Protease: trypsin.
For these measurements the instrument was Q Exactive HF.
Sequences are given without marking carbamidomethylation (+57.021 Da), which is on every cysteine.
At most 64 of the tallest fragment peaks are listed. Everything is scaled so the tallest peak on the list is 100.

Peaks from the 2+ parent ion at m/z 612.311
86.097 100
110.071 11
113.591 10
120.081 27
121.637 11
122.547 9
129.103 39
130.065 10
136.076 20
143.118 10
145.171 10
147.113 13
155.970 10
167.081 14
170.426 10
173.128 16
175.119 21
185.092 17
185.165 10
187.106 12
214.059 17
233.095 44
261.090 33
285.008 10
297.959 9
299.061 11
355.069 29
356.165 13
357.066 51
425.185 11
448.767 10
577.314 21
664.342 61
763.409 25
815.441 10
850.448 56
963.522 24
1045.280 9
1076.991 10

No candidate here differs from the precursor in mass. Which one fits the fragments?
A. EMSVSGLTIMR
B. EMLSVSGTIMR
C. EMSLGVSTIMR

Pick B, EMLSVSGTIMR. Matched b and y ions by option: 3 for A, 7 for B and 4 for C.

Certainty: 99%
Peak annotations: 86.097 immonium L/I, 175.119 y_1, 187.106 int(SV), 233.095 a_2, 261.090 b_2, 356.165 b_3-H2O, 577.314 y_5, 664.342 y_6, 763.409 y_7, 850.448 y_8, 963.522 y_9